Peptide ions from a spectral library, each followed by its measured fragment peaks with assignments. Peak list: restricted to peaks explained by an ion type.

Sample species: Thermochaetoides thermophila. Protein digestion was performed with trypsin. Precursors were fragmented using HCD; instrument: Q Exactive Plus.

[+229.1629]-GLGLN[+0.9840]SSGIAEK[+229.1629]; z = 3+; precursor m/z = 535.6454
<pre>
    576.354: 100 y3
    916.492: 64 b8
    376.275: 49 y1
    505.316: 48 y2
    570.380: 28 b4
    685.407: 26 b5
    230.170: 24 cleaved tag
    457.296: 20 b3
    772.440: 17 b6
    859.472: 11 b7
    898.481: 6 b8-H2O
    746.465: 6 y5
    888.498: 6 a8
    487.307: 6 y2-H2O
    1029.570: 5 b9
    542.385: 5 a4
    689.438: 5 y4
    400.273: 5 b2
</pre>
ID confidence: 0.99

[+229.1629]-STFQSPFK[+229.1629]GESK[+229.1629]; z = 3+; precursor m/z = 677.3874
<pre>
    230.170: 100 cleaved tag
    376.275: 35 y1
    625.879: 35 y7++
    649.371: 33 y4
    671.383: 33 precursor-H2O+++
    780.408: 29 b5
    693.376: 24 b4
    857.484: 22 y11++
    784.430: 22 b10++
    669.397: 21 y8++
    691.396: 20 b8++
    463.306: 15 y2
    418.249: 13 b2
    317.202: 13 b1
    807.459: 12 y10++ isotope
    120.080: 12 F immonium
    565.316: 12 b3
    806.961: 11 y10++
    733.425: 10 y9++
    1250.750: 9 y7
    1006.625: 9 y5
    719.909: 8 b9++
    503.818: 8 y5++
</pre>
ID confidence: 0.99

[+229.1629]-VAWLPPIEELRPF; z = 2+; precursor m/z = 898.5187
<pre>
    1097.597: 100 y9
    699.438: 70 b4
    586.354: 58 b3
    400.275: 38 b2
    230.170: 31 cleaved tag
    329.238: 28 b1
    1467.798: 22 y12
    1210.680: 18 y10
    767.452: 16 b11++
    301.243: 16 a1
    1396.759: 15 y11
    532.323: 14 y4
    558.359: 13 a3
    1000.545: 11 y8
    671.443: 10 a4
    263.138: 7 y2
    661.366: 7 y5
    1080.573: 5 y9-NH3
    159.091: 5 W immonium
    437.238: 5 int. PPIE
    566.281: 4 int. PPIEE
    549.300: 4 y9++
    372.280: 4 a2
    1079.581: 4 y9-H2O
    1264.711: 3 b9
    120.081: 3 F immonium
    402.212: 3 y3-NH3
    1135.668: 2 b8
</pre>
ID confidence: 0.99

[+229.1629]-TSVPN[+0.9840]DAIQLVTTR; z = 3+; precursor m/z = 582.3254
<pre>
    517.317: 100 b3
    717.424: 87 y6
    915.461: 72 b7
    844.424: 55 b6
    230.170: 51 cleaved tag
    589.366: 50 y5
    175.118: 44 y1
    476.282: 39 y4
    328.113: 28 int. PN[+0.9840]D
    418.248: 24 b2
    489.321: 22 a3
    377.214: 22 y3
    700.398: 20 y6-NH3
    399.150: 16 int. PN[+0.9840]DA
    830.509: 15 y7
    1028.542: 14 b8
    350.209: 13 y6-H2O++
    1131.596: 9 y10
    242.149: 9 int. IQ
    699.413: 8 y6-H2O
    887.468: 8 a7
    499.306: 8 b3-H2O
</pre>
ID confidence: 0.95

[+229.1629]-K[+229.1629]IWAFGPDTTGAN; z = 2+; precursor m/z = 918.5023
<pre>
    687.401: 100 b8++
    230.170: 65 cleaved tag
    957.626: 50 b4
    1104.693: 38 b5
    816.960: 38 b11++
    581.362: 35 b6++
    587.427: 33 b1
    1161.720: 31 b6
    737.927: 31 b9++
    700.512: 30 b2
    886.589: 29 b3
    807.953: 22 b11-H2O++
    910.493: 21 precursor-NH3++ isotope
    788.448: 21 b10++
    133.060: 20 y1
    779.945: 17 b10-H2O++ isotope
    1373.794: 16 b8
    852.481: 15 b12++
    909.992: 15 precursor-NH3++
    729.424: 14 b9-H2O++ isotope
    1076.704: 14 a5
    858.595: 12 a3
    728.919: 11 b9-H2O++
    779.443: 10 b10-H2O++
    672.516: 10 a2
    159.076: 10 int. TG
    929.628: 9 a4
    120.080: 9 F immonium
    213.086: 9 int. PD
    362.165: 9 y4
    559.432: 7 a1
    185.091: 7 int. PD-CO
    675.294: 7 y7
</pre>
ID confidence: 0.99